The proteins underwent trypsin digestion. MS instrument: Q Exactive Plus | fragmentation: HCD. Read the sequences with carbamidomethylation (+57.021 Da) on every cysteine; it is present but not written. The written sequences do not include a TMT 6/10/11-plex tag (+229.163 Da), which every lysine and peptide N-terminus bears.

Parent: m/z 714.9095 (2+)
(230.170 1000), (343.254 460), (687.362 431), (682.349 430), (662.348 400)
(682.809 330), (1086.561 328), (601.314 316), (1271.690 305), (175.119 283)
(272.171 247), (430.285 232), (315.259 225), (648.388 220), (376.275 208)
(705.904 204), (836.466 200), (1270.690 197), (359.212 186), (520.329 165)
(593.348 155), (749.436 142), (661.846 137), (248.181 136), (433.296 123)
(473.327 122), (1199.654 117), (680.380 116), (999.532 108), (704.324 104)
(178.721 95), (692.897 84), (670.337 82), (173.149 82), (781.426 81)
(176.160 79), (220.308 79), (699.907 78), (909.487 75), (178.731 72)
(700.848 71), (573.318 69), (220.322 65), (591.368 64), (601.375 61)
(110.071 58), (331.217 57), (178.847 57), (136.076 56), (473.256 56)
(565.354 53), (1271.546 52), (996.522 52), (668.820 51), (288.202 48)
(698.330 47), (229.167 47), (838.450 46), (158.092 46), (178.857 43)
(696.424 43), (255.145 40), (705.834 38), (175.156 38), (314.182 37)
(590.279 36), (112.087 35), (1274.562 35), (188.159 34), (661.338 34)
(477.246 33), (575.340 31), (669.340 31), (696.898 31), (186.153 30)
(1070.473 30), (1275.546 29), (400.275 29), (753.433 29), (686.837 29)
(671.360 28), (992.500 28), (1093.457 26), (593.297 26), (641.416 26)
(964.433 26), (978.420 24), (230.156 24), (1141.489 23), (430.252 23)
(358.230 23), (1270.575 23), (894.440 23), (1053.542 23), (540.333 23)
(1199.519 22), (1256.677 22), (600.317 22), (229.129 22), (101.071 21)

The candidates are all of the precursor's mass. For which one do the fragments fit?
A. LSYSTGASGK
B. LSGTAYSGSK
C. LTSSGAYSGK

The answer is A.

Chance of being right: 0.99
What each peak is: y1 +K = 376.275, y2 +G = 433.296, y3 +S = 520.329, y4 +A = 591.368, y5 +G = 648.388, y6 +T = 749.436, y7 +S = 836.466, y8 +Y = 999.532, y9 +S = 1086.561, b1 +L = 343.254, b2 +S = 430.285, b3 +Y = 593.348, b4 +S = 680.380, b5 +T = 781.426, b6 +G = 838.450, b7 +A = 909.487, b8 +S = 996.522, b9 +G = 1053.542, b3-H2O = 575.340, a1 = 315.259, a3 = 565.354, a5 = 753.433, parent-H2O²⁺ = 705.904, imm Y = 136.076, tag ion = 230.170